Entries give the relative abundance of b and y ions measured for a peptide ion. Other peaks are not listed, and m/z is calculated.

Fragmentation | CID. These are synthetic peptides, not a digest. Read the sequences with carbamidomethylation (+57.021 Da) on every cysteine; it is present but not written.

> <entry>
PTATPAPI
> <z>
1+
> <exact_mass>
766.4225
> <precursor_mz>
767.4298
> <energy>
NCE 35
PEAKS
moz: 229.155 | h: 430 | annotation: y2
moz: 270.145 | h: 50 | annotation: b3
moz: 300.192 | h: 40 | annotation: y3
moz: 371.193 | h: 280 | annotation: b4
moz: 397.245 | h: 899 | annotation: y4
moz: 468.245 | h: 100 | annotation: b5
moz: 498.292 | h: 190 | annotation: y5
moz: 539.282 | h: 999 | annotation: b6
moz: 569.329 | h: 60 | annotation: y6
moz: 636.335 | h: 230 | annotation: b7
moz: 670.377 | h: 20 | annotation: y7
$$$$

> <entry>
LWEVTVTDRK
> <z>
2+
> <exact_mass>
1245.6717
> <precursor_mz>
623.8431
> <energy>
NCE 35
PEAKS
moz: 300.171 | h: 509 | annotation: b2
moz: 303.214 | h: 320 | annotation: y2
moz: 360.206 | h: 30 | annotation: y6^2
moz: 409.740 | h: 30 | annotation: y7^2
moz: 418.241 | h: 70 | annotation: y3
moz: 429.213 | h: 400 | annotation: b3
moz: 474.261 | h: 150 | annotation: y8^2
moz: 519.289 | h: 430 | annotation: y4
moz: 528.282 | h: 120 | annotation: b4
moz: 550.790 | h: 100 | annotation: b9^2
moz: 567.301 | h: 440 | annotation: y9^2
moz: 618.357 | h: 120 | annotation: y5
moz: 629.329 | h: 20 | annotation: b5
moz: 719.405 | h: 999 | annotation: y6
moz: 728.398 | h: 110 | annotation: b6
moz: 818.473 | h: 639 | annotation: y7
moz: 829.445 | h: 20 | annotation: b7
moz: 944.472 | h: 110 | annotation: b8
moz: 947.516 | h: 909 | annotation: y8
moz: 1100.573 | h: 100 | annotation: b9
moz: 1133.595 | h: 20 | annotation: y9
$$$$

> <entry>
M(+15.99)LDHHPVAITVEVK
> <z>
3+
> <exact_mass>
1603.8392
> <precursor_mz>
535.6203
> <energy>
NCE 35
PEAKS
moz: 246.181 | h: 350 | annotation: y2
moz: 261.127 | h: 50 | annotation: b2
moz: 288.174 | h: 10 | annotation: y5^2
moz: 325.639 | h: 40 | annotation: b5^2
moz: 344.716 | h: 10 | annotation: y6^2
moz: 374.166 | h: 40 | annotation: b6^2
moz: 375.224 | h: 10 | annotation: y3
moz: 376.154 | h: 50 | annotation: b3
moz: 423.700 | h: 240 | annotation: b7^2
moz: 429.768 | h: 10 | annotation: y8^2
moz: 459.219 | h: 300 | annotation: b8^2
moz: 474.292 | h: 40 | annotation: y4
moz: 478.295 | h: 470 | annotation: y9^2
moz: 513.213 | h: 50 | annotation: b4
moz: 515.761 | h: 200 | annotation: b9^2
moz: 546.824 | h: 50 | annotation: y10^2
moz: 566.284 | h: 120 | annotation: b10^2
moz: 575.340 | h: 180 | annotation: y5
moz: 615.819 | h: 240 | annotation: b11^2
moz: 650.271 | h: 490 | annotation: b5
moz: 672.867 | h: 210 | annotation: y12^2
moz: 680.340 | h: 999 | annotation: b12^2
moz: 688.424 | h: 180 | annotation: y6
moz: 729.874 | h: 90 | annotation: b13^2
moz: 759.461 | h: 659 | annotation: y7
moz: 846.393 | h: 30 | annotation: b7
moz: 858.529 | h: 50 | annotation: y8
moz: 917.430 | h: 30 | annotation: b8
moz: 955.582 | h: 120 | annotation: y9
moz: 1030.514 | h: 50 | annotation: b9
$$$$

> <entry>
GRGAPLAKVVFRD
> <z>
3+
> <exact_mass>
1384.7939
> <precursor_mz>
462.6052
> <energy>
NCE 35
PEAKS
moz: 171.598 | h: 10 | annotation: b4^2
moz: 220.124 | h: 30 | annotation: b5^2
moz: 276.666 | h: 10 | annotation: b6^2
moz: 290.146 | h: 20 | annotation: y2
moz: 312.185 | h: 20 | annotation: b7^2
moz: 318.179 | h: 20 | annotation: y5^2
moz: 342.188 | h: 20 | annotation: b4
moz: 376.232 | h: 30 | annotation: b8^2
moz: 382.227 | h: 130 | annotation: y6^2
moz: 425.767 | h: 280 | annotation: b9^2
moz: 437.214 | h: 180 | annotation: y3
moz: 439.241 | h: 40 | annotation: b5
moz: 474.287 | h: 140 | annotation: y8^2
moz: 475.301 | h: 50 | annotation: b10^2
moz: 536.283 | h: 490 | annotation: y4
moz: 548.835 | h: 20 | annotation: b11^2
moz: 552.325 | h: 160 | annotation: b6
moz: 586.843 | h: 999 | annotation: y11^2
moz: 623.362 | h: 500 | annotation: b7
moz: 626.885 | h: 50 | annotation: b12^2
moz: 635.351 | h: 539 | annotation: y5
moz: 751.457 | h: 100 | annotation: b8
moz: 763.446 | h: 60 | annotation: y6
moz: 834.483 | h: 20 | annotation: y7
$$$$

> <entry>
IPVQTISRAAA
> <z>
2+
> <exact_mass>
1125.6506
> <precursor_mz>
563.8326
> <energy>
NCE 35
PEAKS
moz: 211.144 | h: 80 | annotation: b2
moz: 310.213 | h: 50 | annotation: b3
moz: 388.230 | h: 70 | annotation: y4
moz: 409.230 | h: 20 | annotation: y8^2
moz: 438.271 | h: 70 | annotation: b4
moz: 448.272 | h: 210 | annotation: b8^2
moz: 458.764 | h: 30 | annotation: y9^2
moz: 475.262 | h: 310 | annotation: y5
moz: 483.790 | h: 300 | annotation: b9^2
moz: 507.291 | h: 689 | annotation: y10^2
moz: 519.309 | h: 999 | annotation: b10^2
moz: 539.319 | h: 80 | annotation: b5
moz: 588.346 | h: 210 | annotation: y6
moz: 652.403 | h: 40 | annotation: b6
moz: 689.394 | h: 519 | annotation: y7
moz: 739.435 | h: 20 | annotation: b7
moz: 817.453 | h: 460 | annotation: y8
moz: 895.536 | h: 30 | annotation: b8
moz: 916.521 | h: 290 | annotation: y9
moz: 966.573 | h: 50 | annotation: b9
moz: 1013.574 | h: 100 | annotation: y10
$$$$

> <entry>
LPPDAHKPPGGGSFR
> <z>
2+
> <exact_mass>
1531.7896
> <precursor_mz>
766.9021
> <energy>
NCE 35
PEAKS
moz: 409.219 | h: 10 | annotation: y3
moz: 423.224 | h: 20 | annotation: b4
moz: 451.746 | h: 40 | annotation: y9^2
moz: 466.241 | h: 30 | annotation: y4
moz: 494.261 | h: 50 | annotation: b5
moz: 520.275 | h: 10 | annotation: y10^2
moz: 523.262 | h: 30 | annotation: y5
moz: 555.794 | h: 100 | annotation: y11^2
moz: 580.284 | h: 60 | annotation: y6
moz: 613.307 | h: 40 | annotation: y12^2
moz: 631.320 | h: 270 | annotation: b6
moz: 661.834 | h: 190 | annotation: y13^2
moz: 677.337 | h: 80 | annotation: y7
moz: 679.846 | h: 10 | annotation: b14^2
moz: 710.360 | h: 669 | annotation: y14^2
moz: 759.415 | h: 400 | annotation: b7
moz: 774.389 | h: 999 | annotation: y8
moz: 856.468 | h: 20 | annotation: b8
moz: 902.484 | h: 190 | annotation: y9
moz: 1010.542 | h: 20 | annotation: b10
moz: 1039.543 | h: 120 | annotation: y10
moz: 1110.580 | h: 100 | annotation: y11
moz: 1124.585 | h: 10 | annotation: b12
moz: 1225.607 | h: 130 | annotation: y12
moz: 1322.660 | h: 190 | annotation: y13
moz: 1358.685 | h: 20 | annotation: b14
$$$$

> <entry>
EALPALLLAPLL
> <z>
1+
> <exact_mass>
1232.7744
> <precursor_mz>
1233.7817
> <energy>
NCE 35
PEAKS
moz: 595.345 | h: 30 | annotation: b6
moz: 708.429 | h: 140 | annotation: b7
moz: 821.513 | h: 190 | annotation: b8
moz: 892.550 | h: 999 | annotation: b9
moz: 920.618 | h: 40 | annotation: y9
moz: 989.603 | h: 40 | annotation: b10
moz: 1033.702 | h: 10 | annotation: y10
moz: 1102.687 | h: 160 | annotation: b11
$$$$

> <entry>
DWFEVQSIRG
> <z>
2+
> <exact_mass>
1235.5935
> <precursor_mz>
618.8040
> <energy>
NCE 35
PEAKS
moz: 232.140 | h: 120 | annotation: y2
moz: 280.661 | h: 30 | annotation: y5^2
moz: 302.114 | h: 170 | annotation: b2
moz: 345.224 | h: 100 | annotation: y3
moz: 432.257 | h: 300 | annotation: y4
moz: 449.182 | h: 100 | annotation: b3
moz: 468.251 | h: 130 | annotation: y8^2
moz: 560.315 | h: 420 | annotation: y5
moz: 561.291 | h: 380 | annotation: y9^2
moz: 578.225 | h: 310 | annotation: b4
moz: 581.288 | h: 999 | annotation: b9^2
moz: 659.383 | h: 250 | annotation: y6
moz: 677.293 | h: 280 | annotation: b5
moz: 788.426 | h: 220 | annotation: y7
moz: 805.352 | h: 200 | annotation: b6
moz: 892.384 | h: 90 | annotation: b7
moz: 935.495 | h: 380 | annotation: y8
moz: 1005.468 | h: 120 | annotation: b8
$$$$

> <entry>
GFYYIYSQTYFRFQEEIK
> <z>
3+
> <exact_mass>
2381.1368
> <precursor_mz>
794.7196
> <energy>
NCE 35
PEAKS
moz: 260.197 | h: 20 | annotation: y2
moz: 368.160 | h: 100 | annotation: b3
moz: 389.239 | h: 10 | annotation: y3
moz: 475.259 | h: 40 | annotation: y7^2
moz: 518.282 | h: 30 | annotation: y4
moz: 531.224 | h: 130 | annotation: b4
moz: 548.793 | h: 40 | annotation: y8^2
moz: 630.325 | h: 120 | annotation: y9^2
moz: 644.308 | h: 190 | annotation: b5
moz: 646.341 | h: 50 | annotation: y5
moz: 680.848 | h: 110 | annotation: y10^2
moz: 744.878 | h: 130 | annotation: y11^2
moz: 788.394 | h: 140 | annotation: y12^2
moz: 807.371 | h: 50 | annotation: b6
moz: 868.909 | h: 30 | annotation: b13^2
moz: 869.925 | h: 999 | annotation: y13^2
moz: 894.403 | h: 40 | annotation: b7
moz: 926.467 | h: 539 | annotation: y14^2
moz: 932.938 | h: 20 | annotation: b14^2
moz: 997.460 | h: 20 | annotation: b15^2
moz: 1007.999 | h: 689 | annotation: y15^2
moz: 1022.462 | h: 30 | annotation: b8
moz: 1061.981 | h: 30 | annotation: b16^2
moz: 1089.531 | h: 420 | annotation: y16^2
moz: 1118.523 | h: 60 | annotation: b17^2
moz: 1123.510 | h: 20 | annotation: b9
moz: 1286.573 | h: 20 | annotation: b10
moz: 1433.641 | h: 10 | annotation: b11
$$$$

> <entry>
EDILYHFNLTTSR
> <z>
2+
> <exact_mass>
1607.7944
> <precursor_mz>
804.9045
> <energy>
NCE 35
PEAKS
moz: 245.077 | h: 35 | annotation: b2
moz: 358.161 | h: 105 | annotation: b3
moz: 363.199 | h: 46 | annotation: y3
moz: 464.246 | h: 93 | annotation: y4
moz: 471.245 | h: 46 | annotation: b4
moz: 488.254 | h: 209 | annotation: y8^2
moz: 569.786 | h: 209 | annotation: y9^2
moz: 577.330 | h: 70 | annotation: y5
moz: 626.328 | h: 232 | annotation: y10^2
moz: 634.308 | h: 58 | annotation: b5
moz: 674.333 | h: 58 | annotation: b11^2
moz: 682.870 | h: 662 | annotation: y11^2
moz: 691.373 | h: 302 | annotation: y6
moz: 740.383 | h: 105 | annotation: y12^2
moz: 771.367 | h: 163 | annotation: b6
moz: 838.442 | h: 651 | annotation: y7
moz: 918.436 | h: 105 | annotation: b7
moz: 975.501 | h: 999 | annotation: y8
moz: 1032.479 | h: 35 | annotation: b8
moz: 1138.564 | h: 511 | annotation: y9
moz: 1145.563 | h: 58 | annotation: b9
moz: 1246.610 | h: 23 | annotation: b10
moz: 1251.648 | h: 81 | annotation: y10
$$$$

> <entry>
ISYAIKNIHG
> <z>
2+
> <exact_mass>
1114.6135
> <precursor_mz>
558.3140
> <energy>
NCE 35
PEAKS
moz: 201.123 | h: 50 | annotation: b2
moz: 213.098 | h: 170 | annotation: y2
moz: 284.664 | h: 20 | annotation: y5^2
moz: 326.182 | h: 40 | annotation: y3
moz: 338.705 | h: 10 | annotation: b6^2
moz: 341.206 | h: 40 | annotation: y6^2
moz: 364.187 | h: 50 | annotation: b3
moz: 376.724 | h: 90 | annotation: y7^2
moz: 395.727 | h: 20 | annotation: b7^2
moz: 435.224 | h: 280 | annotation: b4
moz: 440.225 | h: 190 | annotation: y4
moz: 452.269 | h: 30 | annotation: b8^2
moz: 458.256 | h: 679 | annotation: y8^2
moz: 501.772 | h: 849 | annotation: y9^2
moz: 520.798 | h: 999 | annotation: b9^2
moz: 548.308 | h: 170 | annotation: b5
moz: 568.320 | h: 330 | annotation: y5
moz: 676.403 | h: 30 | annotation: b6
moz: 681.404 | h: 400 | annotation: y6
moz: 752.441 | h: 350 | annotation: y7
moz: 790.446 | h: 70 | annotation: b7
moz: 903.530 | h: 370 | annotation: b8
moz: 915.505 | h: 240 | annotation: y8
moz: 1002.537 | h: 100 | annotation: y9
$$$$

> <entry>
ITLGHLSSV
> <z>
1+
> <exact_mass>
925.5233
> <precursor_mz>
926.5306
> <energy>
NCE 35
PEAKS
moz: 522.303 | h: 430 | annotation: b5
moz: 542.293 | h: 110 | annotation: y5
moz: 599.315 | h: 170 | annotation: y6
moz: 635.388 | h: 999 | annotation: b6
moz: 712.399 | h: 270 | annotation: y7
moz: 722.420 | h: 490 | annotation: b7
moz: 809.452 | h: 360 | annotation: b8
moz: 813.446 | h: 50 | annotation: y8
$$$$

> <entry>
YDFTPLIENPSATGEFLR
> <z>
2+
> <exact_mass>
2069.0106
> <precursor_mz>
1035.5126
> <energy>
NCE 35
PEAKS
moz: 426.166 | h: 50 | annotation: b3
moz: 435.271 | h: 70 | annotation: y3
moz: 489.256 | h: 20 | annotation: y9^2
moz: 527.214 | h: 110 | annotation: b4
moz: 546.278 | h: 10 | annotation: y10^2
moz: 564.314 | h: 20 | annotation: y4
moz: 621.336 | h: 150 | annotation: y5
moz: 624.266 | h: 10 | annotation: b5
moz: 667.341 | h: 10 | annotation: y12^2
moz: 722.383 | h: 220 | annotation: y6
moz: 723.883 | h: 20 | annotation: y13^2
moz: 737.350 | h: 80 | annotation: b6
moz: 772.409 | h: 999 | annotation: y14^2
moz: 793.420 | h: 70 | annotation: y7
moz: 822.933 | h: 170 | annotation: y15^2
moz: 850.435 | h: 250 | annotation: b7
moz: 880.452 | h: 80 | annotation: y8
moz: 896.467 | h: 100 | annotation: y16^2
moz: 953.981 | h: 10 | annotation: y17^2
moz: 977.505 | h: 939 | annotation: y9
moz: 979.477 | h: 360 | annotation: b8
moz: 1091.548 | h: 669 | annotation: y10
moz: 1093.520 | h: 330 | annotation: b9
moz: 1190.573 | h: 20 | annotation: b10
moz: 1220.591 | h: 929 | annotation: y11
moz: 1277.605 | h: 30 | annotation: b11
moz: 1333.675 | h: 300 | annotation: y12
moz: 1348.642 | h: 80 | annotation: b12
moz: 1446.759 | h: 60 | annotation: y13
moz: 1449.690 | h: 50 | annotation: b13
moz: 1543.812 | h: 719 | annotation: y14
moz: 1635.754 | h: 40 | annotation: b15
moz: 1644.859 | h: 40 | annotation: y15
moz: 1782.822 | h: 30 | annotation: b16
moz: 1895.906 | h: 40 | annotation: b17
$$$$

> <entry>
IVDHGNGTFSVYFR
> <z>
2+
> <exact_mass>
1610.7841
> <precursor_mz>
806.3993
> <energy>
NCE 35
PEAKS
moz: 322.187 | h: 50 | annotation: y2
moz: 328.187 | h: 20 | annotation: b3
moz: 465.246 | h: 100 | annotation: b4
moz: 471.227 | h: 10 | annotation: b9^2
moz: 485.251 | h: 250 | annotation: y3
moz: 514.743 | h: 10 | annotation: b10^2
moz: 522.267 | h: 100 | annotation: b5
moz: 564.278 | h: 10 | annotation: b11^2
moz: 574.280 | h: 40 | annotation: y10^2
moz: 584.319 | h: 90 | annotation: y4
moz: 636.310 | h: 150 | annotation: b6
moz: 642.810 | h: 999 | annotation: y11^2
moz: 645.809 | h: 20 | annotation: b12^2
moz: 671.351 | h: 230 | annotation: y5
moz: 693.331 | h: 110 | annotation: b7
moz: 700.323 | h: 919 | annotation: y12^2
moz: 719.344 | h: 20 | annotation: b13^2
moz: 749.857 | h: 260 | annotation: y13^2
moz: 794.379 | h: 70 | annotation: b8
moz: 818.420 | h: 160 | annotation: y6
moz: 919.467 | h: 160 | annotation: y7
moz: 941.448 | h: 90 | annotation: b9
moz: 976.489 | h: 270 | annotation: y8
moz: 1028.480 | h: 40 | annotation: b10
moz: 1090.532 | h: 290 | annotation: y9
moz: 1127.548 | h: 90 | annotation: b11
moz: 1147.553 | h: 789 | annotation: y10
moz: 1284.612 | h: 60 | annotation: y11
moz: 1290.611 | h: 80 | annotation: b12
moz: 1399.639 | h: 90 | annotation: y12
moz: 1437.680 | h: 50 | annotation: b13
$$$$